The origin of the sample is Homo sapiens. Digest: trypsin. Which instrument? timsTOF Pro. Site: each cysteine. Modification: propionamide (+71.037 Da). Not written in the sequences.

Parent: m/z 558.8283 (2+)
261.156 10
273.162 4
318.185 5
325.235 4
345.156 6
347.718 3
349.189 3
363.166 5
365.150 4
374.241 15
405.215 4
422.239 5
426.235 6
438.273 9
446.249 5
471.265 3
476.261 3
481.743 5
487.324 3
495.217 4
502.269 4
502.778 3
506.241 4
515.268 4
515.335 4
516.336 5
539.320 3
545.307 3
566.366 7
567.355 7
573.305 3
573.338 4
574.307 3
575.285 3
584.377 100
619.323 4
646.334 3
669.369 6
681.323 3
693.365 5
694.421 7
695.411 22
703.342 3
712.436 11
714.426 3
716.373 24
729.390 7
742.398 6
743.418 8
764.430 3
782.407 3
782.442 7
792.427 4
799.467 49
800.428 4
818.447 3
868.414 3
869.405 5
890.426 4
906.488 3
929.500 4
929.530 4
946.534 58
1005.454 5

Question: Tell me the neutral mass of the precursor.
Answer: 1115.642 Da, i.e. (m/z − 1.00728) × 2.

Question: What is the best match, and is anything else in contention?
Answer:
1. AVFSQPIINK [0.99]

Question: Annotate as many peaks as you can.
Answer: {"y2": 261.156, "b3": 318.185, "internal FSQ-H2O": 345.156, "internal FSQ": 363.166, "y3": 374.241, "b4": 405.215, "internal SQPI": 426.235, "internal PIIN": 438.273, "y4": 487.324, "b5-H2O": 515.268, "y5-NH3": 567.355, "y5": 584.377, "y6-NH3": 695.411, "y6": 712.436, "b7": 743.418, "y7-NH3": 782.442, "y7": 799.467, "y8-NH3": 929.500, "y8": 946.534}

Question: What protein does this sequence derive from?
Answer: Ryanodine receptor 2 (RYR2, Q92736), residues 3300 to 3309.

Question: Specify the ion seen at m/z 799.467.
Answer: The peak at m/z 799.467 comes from y7, that is, the last 7 residues (SQPIINK), charge 1+.